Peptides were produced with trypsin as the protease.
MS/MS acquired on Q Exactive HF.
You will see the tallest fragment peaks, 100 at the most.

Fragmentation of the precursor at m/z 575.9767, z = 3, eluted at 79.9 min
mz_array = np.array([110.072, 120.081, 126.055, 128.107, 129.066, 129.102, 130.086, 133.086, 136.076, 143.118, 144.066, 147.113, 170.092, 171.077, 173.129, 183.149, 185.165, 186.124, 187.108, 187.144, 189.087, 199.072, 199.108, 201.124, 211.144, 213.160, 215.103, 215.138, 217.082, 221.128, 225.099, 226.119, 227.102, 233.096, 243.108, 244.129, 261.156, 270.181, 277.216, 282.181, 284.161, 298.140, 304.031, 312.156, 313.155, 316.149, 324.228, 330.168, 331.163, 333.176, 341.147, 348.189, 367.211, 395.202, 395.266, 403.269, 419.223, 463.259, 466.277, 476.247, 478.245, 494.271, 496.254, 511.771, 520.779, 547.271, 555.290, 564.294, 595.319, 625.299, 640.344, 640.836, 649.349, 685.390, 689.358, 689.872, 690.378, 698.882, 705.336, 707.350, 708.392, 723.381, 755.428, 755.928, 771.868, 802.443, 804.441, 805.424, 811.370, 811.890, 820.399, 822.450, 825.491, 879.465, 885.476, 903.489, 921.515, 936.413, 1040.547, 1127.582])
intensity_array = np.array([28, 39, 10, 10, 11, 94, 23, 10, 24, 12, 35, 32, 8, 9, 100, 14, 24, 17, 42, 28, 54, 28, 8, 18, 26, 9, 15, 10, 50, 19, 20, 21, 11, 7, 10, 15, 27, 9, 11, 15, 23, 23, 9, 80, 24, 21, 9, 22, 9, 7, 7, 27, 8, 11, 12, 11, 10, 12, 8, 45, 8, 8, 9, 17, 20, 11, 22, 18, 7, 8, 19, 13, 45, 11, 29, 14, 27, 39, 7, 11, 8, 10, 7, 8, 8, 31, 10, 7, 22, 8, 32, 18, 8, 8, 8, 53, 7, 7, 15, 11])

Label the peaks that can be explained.
110.072 is imm. H | 129.066 is GA internal | 129.102 is y(1)-H2O | 130.086 is y(1)-NH3 | 147.113 is y(1) | 173.129 is LS-CO internal | 185.165 is IV-CO internal | 187.144 is TI-CO internal | 189.087 is a(2) | 199.072 is b(2)-H2O | 201.124 is LS internal | 213.160 is IV internal | 215.138 is TI internal | 217.082 is b(2) | 225.099 is SH internal | 244.129 is y(2)-NH3 | 261.156 is y(2) | 270.181 is IVG internal | 312.156 is b(3)-H2O | 330.168 is b(3) | 331.163 is y(3)-NH3 | 348.189 is y(3) | 395.202 is GLSH internal | 419.223 is y(4) | 476.247 is y(5) | 511.771 is y(10)-H2O²⁺ | 520.779 is y(10)²⁺ | 555.290 is y(11)-H2O²⁺ | 564.294 is y(11)²⁺ | 640.344 is y(13)-H2O²⁺ | 640.836 is y(13)-NH3²⁺ | 649.349 is y(13)²⁺ | 689.358 is y(7) | 689.872 is b(14)²⁺ | 698.882 is y(14)²⁺ | 755.428 is y(15)²⁺ | 755.928 is y(15)²⁺ 13C | 802.443 is y(8) | 805.424 is b(8)-H2O | 885.476 is y(9)-H2O | 903.489 is y(9) | 1040.547 is y(10) | 1127.582 is y(11)

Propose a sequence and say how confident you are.
DTIVGLSHTLNVGASNK
Confidence: 0.99
Next best: none

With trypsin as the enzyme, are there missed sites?
None were missed.

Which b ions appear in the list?
b2, b3 and b14.